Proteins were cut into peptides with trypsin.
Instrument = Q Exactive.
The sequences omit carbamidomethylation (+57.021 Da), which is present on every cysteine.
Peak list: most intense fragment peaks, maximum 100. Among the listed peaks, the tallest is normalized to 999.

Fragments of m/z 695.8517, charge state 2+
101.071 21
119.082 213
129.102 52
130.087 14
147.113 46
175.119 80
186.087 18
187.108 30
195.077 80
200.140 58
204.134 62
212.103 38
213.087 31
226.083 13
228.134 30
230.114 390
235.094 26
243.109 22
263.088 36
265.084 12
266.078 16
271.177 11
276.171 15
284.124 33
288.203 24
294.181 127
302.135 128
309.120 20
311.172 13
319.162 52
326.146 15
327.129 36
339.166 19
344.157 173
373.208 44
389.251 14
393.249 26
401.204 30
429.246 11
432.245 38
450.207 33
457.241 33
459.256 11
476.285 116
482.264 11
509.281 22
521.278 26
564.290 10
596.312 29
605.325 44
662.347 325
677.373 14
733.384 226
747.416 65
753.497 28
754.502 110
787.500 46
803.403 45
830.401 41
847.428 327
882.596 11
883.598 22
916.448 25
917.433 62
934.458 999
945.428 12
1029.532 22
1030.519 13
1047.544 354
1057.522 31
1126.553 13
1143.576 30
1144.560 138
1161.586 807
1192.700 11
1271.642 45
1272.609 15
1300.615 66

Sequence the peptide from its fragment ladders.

With m/z 695.8517 and charge 2+, the precursor has a neutral mass of 1389.689 Da.

y series, reading in from the C-terminus, initial value water plus a proton (19.018):
y1 175.119: +156.101 = R
y2 288.203: +113.084 = L/I
y3 389.251: +101.048 = T
y4 476.285: +87.034 = S
y5 605.325: +129.040 = E
y6 662.347: +57.022 = G
y7 733.384: +71.037 = A
y8 847.428: +114.044 = N
y9 934.458: +87.030 = S
y10 1047.544: +113.086 = L/I
y11 1161.586: +114.042 = N
Gap from the last y ion to MH+: 229.11 = possibly Q + T

Take a proton (1.007) as the start and read the b series from the N-terminus:
b2 230.114: +229.107 = possibly Q + T
b3 344.157: +114.043 = N
b4 457.241: +113.084 = L/I

The steps fix [229.107]NLSNAGESTLR, where a mass stands for residues that they leave open. Each L may be isoleucine.

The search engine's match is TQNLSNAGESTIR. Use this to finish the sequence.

TQ weighs 229.106, for the gap of 229.107.
Whole peptide: calculated 1389.685 Da, measured 1389.689.

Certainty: 0.99
Explained peaks: y1 at 175.119, y2 at 288.203, y3 at 389.251, y4 at 476.285, y5 at 605.325, y6 at 662.347, y7 at 733.384, y8 at 847.428, y9 at 934.458, y10 at 1047.544, y11 at 1161.586, b2 at 230.114, b3 at 344.157, b4 at 457.241, y2-NH3 at 271.177, y4-NH3 at 459.256, y8-NH3 at 830.401, y9-H2O at 916.448, y9-NH3 at 917.433, y10-H2O at 1029.532, y10-NH3 at 1030.519, y11-H2O at 1143.576, y11-NH3 at 1144.560, y12-H2O at 1271.642, y12-NH3 at 1272.609, b2-H2O at 212.103, b2-NH3 at 213.087, b3-H2O at 326.146, b3-NH3 at 327.129, a4 at 429.246, int. NA at 186.087, int. NL-CO at 200.140, int. NL at 228.134, int. QN at 243.109, imm Q at 101.071